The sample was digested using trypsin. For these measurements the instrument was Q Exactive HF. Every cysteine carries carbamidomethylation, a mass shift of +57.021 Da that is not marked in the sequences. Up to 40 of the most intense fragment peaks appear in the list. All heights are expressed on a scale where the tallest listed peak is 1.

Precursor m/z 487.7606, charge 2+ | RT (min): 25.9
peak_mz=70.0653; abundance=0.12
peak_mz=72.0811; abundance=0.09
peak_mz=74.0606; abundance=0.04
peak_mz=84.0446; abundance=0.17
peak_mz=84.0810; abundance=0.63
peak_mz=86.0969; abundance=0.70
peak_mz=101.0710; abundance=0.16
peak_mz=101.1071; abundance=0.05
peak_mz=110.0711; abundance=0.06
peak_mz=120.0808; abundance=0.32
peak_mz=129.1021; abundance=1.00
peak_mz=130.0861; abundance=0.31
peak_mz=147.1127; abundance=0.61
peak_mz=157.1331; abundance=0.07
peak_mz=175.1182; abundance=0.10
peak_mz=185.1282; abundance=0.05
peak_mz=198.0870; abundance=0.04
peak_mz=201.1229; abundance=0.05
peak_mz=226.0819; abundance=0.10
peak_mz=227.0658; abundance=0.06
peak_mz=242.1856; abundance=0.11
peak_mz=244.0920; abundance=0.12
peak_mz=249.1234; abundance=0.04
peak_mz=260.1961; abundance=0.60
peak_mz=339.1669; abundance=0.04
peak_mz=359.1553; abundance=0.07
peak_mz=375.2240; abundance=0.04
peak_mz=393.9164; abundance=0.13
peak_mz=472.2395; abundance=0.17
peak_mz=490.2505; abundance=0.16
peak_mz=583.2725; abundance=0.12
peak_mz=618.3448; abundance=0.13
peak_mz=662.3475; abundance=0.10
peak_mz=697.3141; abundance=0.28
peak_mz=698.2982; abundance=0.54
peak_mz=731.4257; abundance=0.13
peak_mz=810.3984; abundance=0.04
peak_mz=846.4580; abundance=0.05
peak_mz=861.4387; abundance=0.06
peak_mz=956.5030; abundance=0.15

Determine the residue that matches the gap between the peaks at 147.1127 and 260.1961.
The gap comes to 113.0834. The residue that fits is leucine or isoleucine (L/I), residue mass 113.0841.

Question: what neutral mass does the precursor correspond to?
It comes to 973.507 Da, via (m/z − 1.00728) × 2.

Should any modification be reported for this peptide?
No, none.

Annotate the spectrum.
y1+ +K = 147.1127 | y2+ +L = 260.1961 | y3+ +D = 375.2240 | y4+ +D = 490.2505 | y5+ +K = 618.3448 | y6+ +L = 731.4257 | y7+ +D = 846.4580 | b2+ +QD = 244.0920 | y1-H2O+ = 129.1021 | y1-NH3+ = 130.0861 | y2-H2O+ = 242.1856 | y4-H2O+ = 472.2395 | b2-H2O+ = 226.0819 | b2-NH3+ = 227.0658 | b3-H2O+ = 339.1669 | b5-NH3+ = 583.2725 | b6-H2O+ = 697.3141 | b6-NH3+ = 698.2982 | b7-H2O+ = 810.3984 | a1+ = 101.0710 | int. KDD = 359.1553 | imm(Q-NH3) = 84.0446 | imm(K-NH3) = 84.0810 | imm(L/I) = 86.0969 | imm(K) = 101.1071

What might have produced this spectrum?
QDLKDDLK - confident

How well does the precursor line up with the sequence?
The calculated value is m/z 487.7613, and the resulting error is -1.4 ppm.